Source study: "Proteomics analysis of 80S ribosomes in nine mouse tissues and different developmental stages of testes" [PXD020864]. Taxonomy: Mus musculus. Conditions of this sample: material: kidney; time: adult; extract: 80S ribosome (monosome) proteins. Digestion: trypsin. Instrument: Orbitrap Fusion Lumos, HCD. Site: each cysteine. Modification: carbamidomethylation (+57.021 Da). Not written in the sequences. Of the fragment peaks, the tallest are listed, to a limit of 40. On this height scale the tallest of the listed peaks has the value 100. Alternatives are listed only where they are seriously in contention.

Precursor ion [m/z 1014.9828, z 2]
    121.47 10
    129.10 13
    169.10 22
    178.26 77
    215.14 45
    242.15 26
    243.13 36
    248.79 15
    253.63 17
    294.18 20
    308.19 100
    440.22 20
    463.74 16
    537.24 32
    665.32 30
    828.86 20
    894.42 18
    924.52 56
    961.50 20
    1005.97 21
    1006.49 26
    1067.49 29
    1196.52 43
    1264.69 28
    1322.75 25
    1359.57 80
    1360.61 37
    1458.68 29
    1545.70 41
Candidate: EILQSVYECIEKTCEK, very strong, 99%
Molecular formula: C86H141N21O31S2
Monoisotopic mass: 2027.9544 Da
Share of listed intensity explained: 47%
Bonds covered: 8 of 15
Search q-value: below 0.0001
Source protein: Glycerol kinase (Gk, Q64516)
Protein's organism: Mus musculus
Measured neutral mass: 2027.951 Da
Order taken from the database: E1-I2, L3-Q4, C9-E11, T13-K16
Fragment assignments: 129.10 [y1-H2O] | 215.14 [a2] | 242.15 [int. LQ] | 243.13 [b2] | 537.24 [y4] | 665.32 [y5] | 828.86 [y13-NH3^2] | 1005.97 [prec-H2O^2] | 1067.49 [y8] | 1196.52 [y9] | 1359.57 [y10] | 1458.68 [y11] | 1545.70 [y12]